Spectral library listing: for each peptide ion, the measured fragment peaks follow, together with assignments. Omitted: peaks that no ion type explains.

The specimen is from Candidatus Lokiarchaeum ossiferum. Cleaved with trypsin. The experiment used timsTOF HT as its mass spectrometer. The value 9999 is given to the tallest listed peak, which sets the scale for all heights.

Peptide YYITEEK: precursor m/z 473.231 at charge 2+
<pre>
258.145 : 499 (y2-H2O)
276.153 : 431 (y2)
299.135 : 3486 (a2)
327.132 : 912 (b2)
360.139 : 394 (internal TEE)
387.181 : 874 (y3-H2O)
391.699 : 254 (y6++)
405.202 : 455 (y3)
440.211 : 179 (b3)
506.244 : 4001 (y4)
601.323 : 308 (y5-H2O)
619.328 : 9999 (y5)
764.379 : 321 (y6-H2O)
782.392 : 4897 (y6)
</pre>
P(correct): 0.99

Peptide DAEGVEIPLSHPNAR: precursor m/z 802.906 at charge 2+
<pre>
373.129 : 814 (b4)
420.201 : 642 (internal HPNA)
457.250 : 2156 (y4)
502.787 : 728 (y9++)
558.307 : 680 (y10-H2O++)
594.314 : 604 (y5)
601.247 : 3834 (b6)
686.341 : 1016 (a7)
700.876 : 1155 (y13-H2O++)
714.338 : 800 (b7)
745.389 : 982 (y14++)
794.413 : 1289 (y7)
891.483 : 9999 (y8)
1004.571 : 733 (y9)
1133.596 : 1106 (y10)
</pre>
P(correct): 0.99